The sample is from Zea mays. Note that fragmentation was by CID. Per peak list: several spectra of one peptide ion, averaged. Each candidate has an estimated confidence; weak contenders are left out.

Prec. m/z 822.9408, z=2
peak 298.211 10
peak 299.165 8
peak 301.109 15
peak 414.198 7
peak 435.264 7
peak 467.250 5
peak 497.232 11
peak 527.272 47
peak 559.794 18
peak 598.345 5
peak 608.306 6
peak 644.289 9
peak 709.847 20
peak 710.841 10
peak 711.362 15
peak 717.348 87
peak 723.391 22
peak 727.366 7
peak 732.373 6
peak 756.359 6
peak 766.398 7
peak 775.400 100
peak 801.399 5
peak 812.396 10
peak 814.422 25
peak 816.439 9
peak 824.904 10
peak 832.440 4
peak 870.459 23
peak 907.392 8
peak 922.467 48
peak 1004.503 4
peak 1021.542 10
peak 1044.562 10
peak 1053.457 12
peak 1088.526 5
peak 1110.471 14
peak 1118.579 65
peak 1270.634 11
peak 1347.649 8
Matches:
1) LLAGGDPVFPENLFR (confidence 0.99)
Modifications: none
Molecular formula: C77H117N19O21
Explained intensity: 63%
Cleavages seen: 8 of 14
Peak annotations: 298.211 b3, 299.165 internal LAGG, 301.109 internal AGGD, 435.264 y3, 527.272 b6, 559.794 y9++, 608.306 y10-H2O++, 709.847 y13++, 723.391 b8, 766.398 y14++, 775.400 y6, 814.422 prec-NH3++, 870.459 b9, 922.467 y7, 1004.503 y8-NH3, 1021.542 y8, 1118.579 y9, 1347.649 y12